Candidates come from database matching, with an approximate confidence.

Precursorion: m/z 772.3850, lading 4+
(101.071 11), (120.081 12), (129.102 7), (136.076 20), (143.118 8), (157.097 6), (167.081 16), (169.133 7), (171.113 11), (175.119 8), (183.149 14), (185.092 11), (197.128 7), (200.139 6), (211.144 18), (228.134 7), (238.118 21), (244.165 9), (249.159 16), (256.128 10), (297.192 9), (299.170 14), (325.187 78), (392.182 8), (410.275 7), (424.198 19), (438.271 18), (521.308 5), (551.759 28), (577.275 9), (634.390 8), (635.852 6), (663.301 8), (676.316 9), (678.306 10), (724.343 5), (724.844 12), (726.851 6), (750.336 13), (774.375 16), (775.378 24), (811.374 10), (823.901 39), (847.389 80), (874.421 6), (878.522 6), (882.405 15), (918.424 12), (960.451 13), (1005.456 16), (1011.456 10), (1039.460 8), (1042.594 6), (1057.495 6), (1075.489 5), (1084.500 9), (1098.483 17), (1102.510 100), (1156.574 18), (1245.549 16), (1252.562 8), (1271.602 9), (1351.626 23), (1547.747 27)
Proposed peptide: IYDPNNSRYEVPVPLNIPSAPSSTNEGR
Confidence: confident
Runners-up: none
Formula: C134H208N38O46 | Explained intensity: 68% | Backbone bonds with an ion: 14 of 27 | Precursor neutral mass: 3085.511 Da | Residues the ladder does not order: I1-D3, P4-R8, Y9-E10, P14-I17, S23-T24, N25-G27
Peak assignments: 136.076 is immonium Y, 157.097 is int. PS-CO, 167.081 is int. PS-H2O, 169.133 is int. VP-CO, 175.119 is y1, 183.149 is int. PL-CO, 185.092 is int. PS, 197.128 is int. VP, 200.139 is int. LN-CO, 211.144 is int. PL, 228.134 is int. LN, 238.118 is y4²⁺, 249.159 is a2, 256.128 is int. PSA, 325.187 is int. PLN, 392.182 is b3, 424.198 is y8²⁺, 438.271 is int. PLNI, 521.308 is int. PVPLN, 551.759 is y11²⁺, 634.390 is int. PVPLNI, 663.301 is y6, 676.316 is b11²⁺, 724.844 is b12²⁺, 750.336 is y7, 774.375 is b13²⁺, 847.389 is y8, 918.424 is y9, 960.451 is b8, 1005.456 is y10, 1084.500 is y11-H2O, 1102.510 is y11, 1252.562 is b10, 1351.626 is b11, 1547.747 is b13

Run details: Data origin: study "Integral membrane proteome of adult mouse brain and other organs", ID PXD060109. Sample organism: Mus musculus. The sample: genotype: wild type; material: intestine; extract: integral membrane fraction (carbonate-extracted); time: adult. enzyme=trypsin.